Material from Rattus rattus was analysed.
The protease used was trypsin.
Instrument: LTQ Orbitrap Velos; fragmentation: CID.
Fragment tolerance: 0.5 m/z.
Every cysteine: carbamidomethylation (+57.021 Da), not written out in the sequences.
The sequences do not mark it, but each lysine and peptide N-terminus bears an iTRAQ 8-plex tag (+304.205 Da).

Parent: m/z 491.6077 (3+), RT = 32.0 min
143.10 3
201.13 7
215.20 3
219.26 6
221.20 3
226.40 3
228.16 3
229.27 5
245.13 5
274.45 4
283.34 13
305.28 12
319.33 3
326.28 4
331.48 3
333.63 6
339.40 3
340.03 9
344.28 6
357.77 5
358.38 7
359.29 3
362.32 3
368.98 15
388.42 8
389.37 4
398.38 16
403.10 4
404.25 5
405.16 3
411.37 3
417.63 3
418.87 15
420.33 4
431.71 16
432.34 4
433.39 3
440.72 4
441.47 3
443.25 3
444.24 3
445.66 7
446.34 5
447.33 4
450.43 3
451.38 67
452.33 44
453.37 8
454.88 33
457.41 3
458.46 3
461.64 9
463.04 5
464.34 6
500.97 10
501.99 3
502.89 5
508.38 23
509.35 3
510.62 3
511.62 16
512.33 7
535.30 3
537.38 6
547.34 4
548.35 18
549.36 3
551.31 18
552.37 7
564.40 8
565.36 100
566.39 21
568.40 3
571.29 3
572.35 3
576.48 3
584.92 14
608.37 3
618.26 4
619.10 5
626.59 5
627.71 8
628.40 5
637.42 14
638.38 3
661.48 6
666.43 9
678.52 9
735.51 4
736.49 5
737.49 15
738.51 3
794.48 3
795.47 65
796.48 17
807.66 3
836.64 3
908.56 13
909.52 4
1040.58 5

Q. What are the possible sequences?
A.
- M[Oxidation]VDELNK (good)

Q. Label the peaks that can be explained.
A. y2^2+ 283.34 | y3^2+ 340.03 | b4^2+ 398.38 | y1 451.38 | b5^2+ 454.88 | y5^2+ 461.64 | y6^2+ 511.62 | y2-NH3 548.35 | y2-NH3 iso1 549.36 | b2 551.31 | b2 iso1 552.37 | y2 565.36 | y2 iso1 566.39 | b3 666.43 | y3 678.52 | b4 795.47 | b4 iso1 796.48 | b5 908.56 | b5 iso1 909.52

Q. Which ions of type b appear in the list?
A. b2, b3, b4 and b5.